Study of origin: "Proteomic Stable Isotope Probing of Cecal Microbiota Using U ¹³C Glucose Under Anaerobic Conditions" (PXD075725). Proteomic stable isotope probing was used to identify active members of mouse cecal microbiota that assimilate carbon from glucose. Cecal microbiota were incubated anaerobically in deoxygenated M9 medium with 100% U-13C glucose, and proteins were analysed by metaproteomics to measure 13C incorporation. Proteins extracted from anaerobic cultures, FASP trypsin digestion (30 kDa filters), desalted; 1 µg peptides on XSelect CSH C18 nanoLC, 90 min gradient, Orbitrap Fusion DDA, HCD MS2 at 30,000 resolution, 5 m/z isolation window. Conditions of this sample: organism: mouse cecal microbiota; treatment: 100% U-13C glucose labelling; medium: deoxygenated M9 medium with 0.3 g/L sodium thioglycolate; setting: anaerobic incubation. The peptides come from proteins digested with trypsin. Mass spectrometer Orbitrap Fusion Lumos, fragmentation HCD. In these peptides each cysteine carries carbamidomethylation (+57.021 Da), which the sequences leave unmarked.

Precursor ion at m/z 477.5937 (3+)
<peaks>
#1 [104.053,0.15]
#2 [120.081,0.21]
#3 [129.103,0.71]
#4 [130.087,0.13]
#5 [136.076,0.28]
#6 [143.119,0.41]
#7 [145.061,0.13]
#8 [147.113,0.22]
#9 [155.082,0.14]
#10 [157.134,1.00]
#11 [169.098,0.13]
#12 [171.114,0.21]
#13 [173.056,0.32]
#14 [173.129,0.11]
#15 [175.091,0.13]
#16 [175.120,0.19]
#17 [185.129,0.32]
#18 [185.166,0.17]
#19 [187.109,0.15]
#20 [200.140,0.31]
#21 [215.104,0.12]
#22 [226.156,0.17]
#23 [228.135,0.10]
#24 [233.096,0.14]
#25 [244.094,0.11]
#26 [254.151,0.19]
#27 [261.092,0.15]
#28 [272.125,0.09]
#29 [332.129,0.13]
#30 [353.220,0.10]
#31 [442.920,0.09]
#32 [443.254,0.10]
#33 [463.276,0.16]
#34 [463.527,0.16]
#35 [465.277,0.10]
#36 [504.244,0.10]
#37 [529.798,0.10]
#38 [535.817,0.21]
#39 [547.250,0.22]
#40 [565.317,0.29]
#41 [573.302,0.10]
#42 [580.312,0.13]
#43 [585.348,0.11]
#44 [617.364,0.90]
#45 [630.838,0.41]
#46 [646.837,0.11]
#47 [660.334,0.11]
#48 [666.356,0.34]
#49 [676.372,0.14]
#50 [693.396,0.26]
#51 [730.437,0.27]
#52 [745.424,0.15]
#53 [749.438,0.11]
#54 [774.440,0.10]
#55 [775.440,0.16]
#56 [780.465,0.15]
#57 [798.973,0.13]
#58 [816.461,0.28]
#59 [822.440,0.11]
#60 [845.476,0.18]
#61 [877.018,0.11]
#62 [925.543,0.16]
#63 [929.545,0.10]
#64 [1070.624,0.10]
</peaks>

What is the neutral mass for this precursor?
Evaluating 3 × (m/z − 1.00728) gives 1429.759 Da.

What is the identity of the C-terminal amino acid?
Arginine, R.

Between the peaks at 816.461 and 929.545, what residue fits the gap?
The spacing of 113.084 matches leucine or isoleucine (L/I), whose residue mass is 113.084.

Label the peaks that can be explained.
y(1)+ (175.120) | y(4)+ (504.244) | y(6)+ (745.424) | y(7)+ (816.461) | y(8)+ (929.545) | y(8)++ (465.277) | y(9)++ (529.798) | y(10)++ (565.317) | y(11)++ (630.838) | y(12)++ (666.356) | b(2)+ (171.114) | a(2)+ (143.119) | int. MAE (332.129) | imm. M (104.053)

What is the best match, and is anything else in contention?
VAMAEIALKEAER, confident

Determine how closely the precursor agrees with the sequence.
Calculated m/z 477.5939 implies an error of -0.4 ppm.

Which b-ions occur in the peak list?
b2.

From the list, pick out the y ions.
y1, y4, y6, y7, y8, y9, y10, y11 and y12.

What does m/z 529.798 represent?
The ion y(9)++ gives the peak at m/z 529.798; it corresponds to the last 9 residues (EIALKEAER), charge 2+.